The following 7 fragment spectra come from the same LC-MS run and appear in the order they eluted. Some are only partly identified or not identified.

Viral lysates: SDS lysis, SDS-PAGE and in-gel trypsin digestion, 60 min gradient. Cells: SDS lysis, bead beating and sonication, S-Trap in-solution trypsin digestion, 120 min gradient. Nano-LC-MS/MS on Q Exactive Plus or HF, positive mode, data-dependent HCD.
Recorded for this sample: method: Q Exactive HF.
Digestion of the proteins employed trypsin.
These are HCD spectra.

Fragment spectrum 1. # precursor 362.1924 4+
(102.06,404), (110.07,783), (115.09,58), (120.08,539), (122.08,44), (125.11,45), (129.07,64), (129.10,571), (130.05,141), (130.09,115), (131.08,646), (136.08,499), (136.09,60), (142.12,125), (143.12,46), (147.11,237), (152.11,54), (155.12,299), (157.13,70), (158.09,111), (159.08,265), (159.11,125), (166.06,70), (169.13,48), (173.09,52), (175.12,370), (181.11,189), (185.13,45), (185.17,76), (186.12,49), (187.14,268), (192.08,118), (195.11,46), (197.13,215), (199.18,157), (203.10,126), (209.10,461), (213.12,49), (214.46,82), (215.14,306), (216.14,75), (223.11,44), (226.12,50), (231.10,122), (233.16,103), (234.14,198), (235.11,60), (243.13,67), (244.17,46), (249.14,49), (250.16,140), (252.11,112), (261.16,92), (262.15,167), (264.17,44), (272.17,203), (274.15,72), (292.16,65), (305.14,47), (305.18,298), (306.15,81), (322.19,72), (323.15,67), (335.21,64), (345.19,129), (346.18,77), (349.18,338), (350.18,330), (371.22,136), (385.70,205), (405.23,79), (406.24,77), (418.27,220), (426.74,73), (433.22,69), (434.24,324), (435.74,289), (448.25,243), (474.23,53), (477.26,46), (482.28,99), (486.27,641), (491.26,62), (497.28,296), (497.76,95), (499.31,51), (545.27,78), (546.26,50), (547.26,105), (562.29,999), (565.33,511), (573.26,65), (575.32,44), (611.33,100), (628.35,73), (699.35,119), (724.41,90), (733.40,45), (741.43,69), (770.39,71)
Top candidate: none found

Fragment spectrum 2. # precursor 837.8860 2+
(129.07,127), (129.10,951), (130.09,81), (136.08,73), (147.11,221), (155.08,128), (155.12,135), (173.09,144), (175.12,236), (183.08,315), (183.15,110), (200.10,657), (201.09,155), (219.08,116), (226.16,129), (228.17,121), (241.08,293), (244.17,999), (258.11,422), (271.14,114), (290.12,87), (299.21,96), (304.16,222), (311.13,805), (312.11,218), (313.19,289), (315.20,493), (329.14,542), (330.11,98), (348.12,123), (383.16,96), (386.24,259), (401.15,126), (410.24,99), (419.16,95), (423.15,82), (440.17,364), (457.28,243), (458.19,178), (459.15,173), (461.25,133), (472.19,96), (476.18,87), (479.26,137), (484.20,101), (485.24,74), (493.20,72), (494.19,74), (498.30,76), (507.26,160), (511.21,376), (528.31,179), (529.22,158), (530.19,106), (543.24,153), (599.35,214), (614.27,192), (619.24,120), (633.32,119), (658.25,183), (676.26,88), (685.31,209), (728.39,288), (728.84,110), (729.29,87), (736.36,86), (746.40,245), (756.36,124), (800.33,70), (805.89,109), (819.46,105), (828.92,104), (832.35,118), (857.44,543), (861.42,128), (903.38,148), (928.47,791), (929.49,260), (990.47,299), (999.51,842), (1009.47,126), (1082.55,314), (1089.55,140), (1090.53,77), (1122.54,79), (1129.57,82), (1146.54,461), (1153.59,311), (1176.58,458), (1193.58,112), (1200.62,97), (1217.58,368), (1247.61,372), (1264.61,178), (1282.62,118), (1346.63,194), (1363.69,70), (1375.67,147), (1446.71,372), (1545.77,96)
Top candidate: no peptide assigned

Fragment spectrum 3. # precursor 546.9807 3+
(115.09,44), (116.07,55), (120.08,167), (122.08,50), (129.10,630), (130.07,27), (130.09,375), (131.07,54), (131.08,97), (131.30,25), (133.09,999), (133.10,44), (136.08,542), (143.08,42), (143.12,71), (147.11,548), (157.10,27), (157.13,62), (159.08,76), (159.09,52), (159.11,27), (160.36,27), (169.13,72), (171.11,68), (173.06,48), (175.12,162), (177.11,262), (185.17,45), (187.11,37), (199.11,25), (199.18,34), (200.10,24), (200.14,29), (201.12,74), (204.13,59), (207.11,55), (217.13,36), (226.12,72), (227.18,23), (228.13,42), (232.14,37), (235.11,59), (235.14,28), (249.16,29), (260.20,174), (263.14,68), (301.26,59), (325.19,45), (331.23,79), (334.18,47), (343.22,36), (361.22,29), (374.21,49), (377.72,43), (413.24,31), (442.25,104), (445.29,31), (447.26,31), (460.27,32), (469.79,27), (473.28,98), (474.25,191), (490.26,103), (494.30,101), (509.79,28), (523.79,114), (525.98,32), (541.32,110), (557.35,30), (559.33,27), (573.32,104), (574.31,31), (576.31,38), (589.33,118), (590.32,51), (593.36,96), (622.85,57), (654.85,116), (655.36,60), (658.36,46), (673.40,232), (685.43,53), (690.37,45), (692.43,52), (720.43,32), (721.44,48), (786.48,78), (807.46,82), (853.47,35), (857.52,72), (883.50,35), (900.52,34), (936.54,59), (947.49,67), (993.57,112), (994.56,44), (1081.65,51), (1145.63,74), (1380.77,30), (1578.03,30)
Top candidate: R(+14.02)K(+14.02)TVTAM(+15.99)DVVYALK (85%)
Error: +1.7 ppm
Backbone bonds with an ion: 8 of 13
Peak labels: y1-H2O+ at 129.10, y1+ at 147.11, Imm-Y at 136.08, y1-NH3+ at 130.09, b8++ at 474.25, y2+ at 260.20, b11++ at 654.85, b9++ at 523.79, b10++ at 573.32, y4+ at 494.30, y5+ at 593.36, y7+ at 807.46, y3+ at 331.23, b10+ at 1145.63, b8+ at 947.49, b6+ at 685.43, y6+ at 692.43, VYA internal at 334.18, b12++ at 690.37, b6++ at 343.22, VYAL internal at 447.26

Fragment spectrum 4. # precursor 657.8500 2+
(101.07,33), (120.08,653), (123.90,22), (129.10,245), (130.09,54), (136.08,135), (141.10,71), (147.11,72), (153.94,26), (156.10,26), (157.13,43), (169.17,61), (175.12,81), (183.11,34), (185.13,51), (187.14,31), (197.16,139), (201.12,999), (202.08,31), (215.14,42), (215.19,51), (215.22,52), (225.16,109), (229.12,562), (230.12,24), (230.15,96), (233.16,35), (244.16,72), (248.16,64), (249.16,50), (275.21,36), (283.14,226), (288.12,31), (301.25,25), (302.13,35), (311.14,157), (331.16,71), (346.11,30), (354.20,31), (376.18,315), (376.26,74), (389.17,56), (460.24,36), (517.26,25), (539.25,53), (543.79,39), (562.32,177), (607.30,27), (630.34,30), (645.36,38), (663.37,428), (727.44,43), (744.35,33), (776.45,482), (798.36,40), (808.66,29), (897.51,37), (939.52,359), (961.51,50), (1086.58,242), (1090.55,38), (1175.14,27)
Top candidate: DIFYITGESK(+14.02)K (50%); else DIFYITGE(+14.02)SKK (25%)
The site of the modification is ambiguous.
Peak labels under the best match: a2+ at 201.12, Imm-F at 120.08, b2+ at 229.12, y7+ at 776.45, y6+ at 663.37, y8+ at 939.52, b3+ at 376.18, y1-H2O+ at 129.10, y9+ at 1086.58, FY-CO internal at 283.14, y5+ at 562.32, FY internal at 311.14, Imm-Y at 136.08, SK(+14.02) internal at 230.15, y3+ at 376.26, y1+ at 147.11, y1-NH3+ at 130.09, b4+ at 539.25, IT internal at 215.14, y9++ at 543.79, y6-H2O+ at 645.36, IT-CO internal at 187.14, TGE internal at 288.12

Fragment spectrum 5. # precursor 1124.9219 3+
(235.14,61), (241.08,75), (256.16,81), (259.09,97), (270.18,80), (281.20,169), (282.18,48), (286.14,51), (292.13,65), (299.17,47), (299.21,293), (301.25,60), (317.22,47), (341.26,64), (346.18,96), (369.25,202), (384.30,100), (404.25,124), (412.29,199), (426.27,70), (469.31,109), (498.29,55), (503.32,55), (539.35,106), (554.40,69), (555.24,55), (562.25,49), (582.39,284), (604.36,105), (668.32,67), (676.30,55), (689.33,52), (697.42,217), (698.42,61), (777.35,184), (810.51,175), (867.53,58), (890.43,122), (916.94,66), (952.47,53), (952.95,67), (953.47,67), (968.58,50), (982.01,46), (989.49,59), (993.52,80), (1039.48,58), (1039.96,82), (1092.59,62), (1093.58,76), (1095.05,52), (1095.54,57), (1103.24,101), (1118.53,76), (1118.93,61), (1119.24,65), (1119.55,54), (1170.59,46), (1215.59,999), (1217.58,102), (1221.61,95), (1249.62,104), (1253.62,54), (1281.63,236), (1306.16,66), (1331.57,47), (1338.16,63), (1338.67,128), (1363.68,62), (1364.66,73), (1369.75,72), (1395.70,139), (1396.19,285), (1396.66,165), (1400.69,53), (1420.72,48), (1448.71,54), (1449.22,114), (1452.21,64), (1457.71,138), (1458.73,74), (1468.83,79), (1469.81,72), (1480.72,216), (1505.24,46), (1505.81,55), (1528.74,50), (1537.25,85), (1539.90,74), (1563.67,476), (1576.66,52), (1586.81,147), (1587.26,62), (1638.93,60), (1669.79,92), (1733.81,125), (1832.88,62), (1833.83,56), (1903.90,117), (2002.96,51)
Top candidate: AKVIGIDLGTTNSVVAVM(+15.99)EGGKPEVITNSEGNR picked at isotope +1 (99%)
Backbone bonds with an ion: 24 of 32
Peak labels: y11+ at 1215.59, b3+ at 299.21, b6+ at 582.39, y25++ at 1281.63, b7+ at 697.42, y29++ at 1480.72, b4+ at 412.29, y7+ at 777.35, b8+ at 810.51, b3-H2O+ at 281.20, y15+ at 1586.81, y27++ at 1395.70, y14+ at 1457.71, y16+ at 1733.81, y8+ at 890.43, y18+ at 1903.90, b5+ at 469.31, y25-CH4SO++ at 1249.62, a4+ at 384.30, y3+ at 346.18, y30++ at 1537.25, VIG internal at 270.18, b15+ at 1468.83, y10+ at 1118.53, b16+ at 1539.90, b14+ at 1369.75, a6+ at 554.40, y17++ at 916.94, y26-CH4SO++ at 1306.16, y28++ at 1452.21, KVI internal at 341.26, y26++ at 1338.16, y17+ at 1832.88, y27-CH4SO++ at 1363.68, parent-NH3+++ at 1118.93, b17+ at 1638.93, y9+ at 989.49, b9+ at 867.53, y6+ at 676.30, y18++ at 952.47, y13+ at 1400.69, y21++ at 1095.05, y19+ at 2002.96, GID internal at 286.14, y30-NH3++ at 1528.74, b10+ at 968.58, y5+ at 562.25, b3-NH3+ at 282.18, b30-NH3++ at 1505.24

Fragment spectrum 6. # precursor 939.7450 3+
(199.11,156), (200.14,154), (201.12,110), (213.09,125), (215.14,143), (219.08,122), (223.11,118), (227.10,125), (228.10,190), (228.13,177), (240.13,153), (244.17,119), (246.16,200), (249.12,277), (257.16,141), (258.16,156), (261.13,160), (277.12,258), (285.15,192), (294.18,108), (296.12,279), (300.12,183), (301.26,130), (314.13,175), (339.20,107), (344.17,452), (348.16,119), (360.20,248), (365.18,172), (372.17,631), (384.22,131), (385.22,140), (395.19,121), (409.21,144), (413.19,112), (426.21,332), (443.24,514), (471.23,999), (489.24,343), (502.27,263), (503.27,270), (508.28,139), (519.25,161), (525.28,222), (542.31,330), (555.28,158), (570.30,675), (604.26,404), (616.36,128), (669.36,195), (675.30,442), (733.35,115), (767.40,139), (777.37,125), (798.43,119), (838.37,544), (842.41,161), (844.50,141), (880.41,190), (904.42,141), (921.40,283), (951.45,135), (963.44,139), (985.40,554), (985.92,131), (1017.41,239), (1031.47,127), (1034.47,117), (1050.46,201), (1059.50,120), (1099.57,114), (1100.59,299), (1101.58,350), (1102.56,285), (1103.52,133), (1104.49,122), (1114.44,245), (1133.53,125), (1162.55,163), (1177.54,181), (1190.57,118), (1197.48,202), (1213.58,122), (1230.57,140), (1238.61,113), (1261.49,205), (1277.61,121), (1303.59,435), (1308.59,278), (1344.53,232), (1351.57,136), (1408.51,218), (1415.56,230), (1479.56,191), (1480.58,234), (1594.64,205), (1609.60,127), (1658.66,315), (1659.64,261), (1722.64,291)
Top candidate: GGAWVVVDPTINEAMM(+31.99)EM(+15.99)YADENAR (60%); else GGAWVVVDPTINEAM(+31.99)MEM(+15.99)YADENAR (25%)
The site of the modification is ambiguous.
Peak labels under the best match: b5+ at 471.23, b6+ at 570.30, b4+ at 372.17, y8+ at 985.40, y7+ at 838.37, a5+ at 443.24, a4+ at 344.17, y6+ at 675.30, y5+ at 604.26, y4+ at 489.24, a6+ at 542.31, y14+ at 1722.64, y8-CH4SO+ at 921.40, DPT-H2O internal at 296.12, y3+ at 360.20, y9+ at 1114.44, y17++ at 1017.41, y12-CH4SO+ at 1415.56, y11+ at 1408.51, y2+ at 246.16, b7+ at 669.36, y12+ at 1479.56, DPT internal at 314.13, PTINE internal at 555.28, WVV internal at 385.22

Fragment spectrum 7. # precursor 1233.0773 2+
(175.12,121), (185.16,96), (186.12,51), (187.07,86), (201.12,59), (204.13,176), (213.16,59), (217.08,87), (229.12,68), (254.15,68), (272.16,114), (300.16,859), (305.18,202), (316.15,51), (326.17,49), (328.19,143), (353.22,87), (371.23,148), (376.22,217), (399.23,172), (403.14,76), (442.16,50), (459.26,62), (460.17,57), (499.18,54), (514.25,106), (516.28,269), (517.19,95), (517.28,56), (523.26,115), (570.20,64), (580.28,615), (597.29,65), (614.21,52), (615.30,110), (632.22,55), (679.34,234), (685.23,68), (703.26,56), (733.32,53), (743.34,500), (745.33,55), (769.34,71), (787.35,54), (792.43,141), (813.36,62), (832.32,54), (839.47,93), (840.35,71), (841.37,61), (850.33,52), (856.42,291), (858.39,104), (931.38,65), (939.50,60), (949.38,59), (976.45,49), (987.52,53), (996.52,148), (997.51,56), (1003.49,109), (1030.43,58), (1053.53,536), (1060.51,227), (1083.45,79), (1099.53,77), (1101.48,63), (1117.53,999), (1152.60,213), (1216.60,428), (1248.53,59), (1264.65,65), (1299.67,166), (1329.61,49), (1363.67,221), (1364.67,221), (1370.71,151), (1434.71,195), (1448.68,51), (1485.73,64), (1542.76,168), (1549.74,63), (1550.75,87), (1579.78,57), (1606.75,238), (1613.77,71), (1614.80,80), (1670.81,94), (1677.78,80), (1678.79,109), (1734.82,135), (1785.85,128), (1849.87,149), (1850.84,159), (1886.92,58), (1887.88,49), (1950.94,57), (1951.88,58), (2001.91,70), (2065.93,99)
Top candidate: ADLVDTN(+0.98)GAGDAFVGGFLYGM(+15.99)ATGK picked at isotope +1 (90%)
Backbone bonds with an ion: 22 of 24
Peak labels: y11+ at 1117.53, b3+ at 300.16, y6+ at 580.28, y11-CH4SO+ at 1053.53, y7+ at 743.34, y12+ at 1216.60, y8+ at 856.42, y16+ at 1606.75, y7-CH4SO+ at 679.34, y10+ at 1060.51, y13+ isotope at 1364.67, y13+ at 1363.67, y4+ at 376.22, y12-CH4SO+ at 1152.60, y3+ at 305.18, y14+ at 1434.71, y2+ at 204.13, b4+ at 399.23, y16-CH4SO+ at 1542.76, y13-CH4SO+ at 1299.67, y14-CH4SO+ at 1370.71, a4+ at 371.23, y10-CH4SO+ at 996.52, DLV internal at 328.19, y8-CH4SO+ at 792.43, y18+ at 1734.82, y19-CH4SO+ at 1785.85, y5+ at 523.26, a3+ at 272.16, b6+ at 615.30, y9+ at 1003.49, y17+ isotope at 1678.79, b5+ at 514.25, y21+ at 2065.93, LV-CO internal at 185.16, y18-CH4SO+ at 1670.81, y15+ isotope at 1550.75, DT internal at 217.08, b2+ at 187.07, y17+ at 1677.78, b12-H2O+ at 1083.45, y11-H2O+ at 1099.53, b8-H2O+ at 769.34, y21-CH4SO+ at 2001.91, DL internal at 229.12, b6-H2O+ at 597.29, y15-CH4SO+ at 1485.73, y15+ at 1549.74, b12+ at 1101.48, y5-CH4SO+ at 459.26, LV internal at 213.16, DL-CO internal at 201.12, b13+ at 1248.53, b11+ at 1030.43, b8+ at 787.35, VDT internal at 316.15, y2-H2O+ at 186.12, b14-H2O+ at 1329.61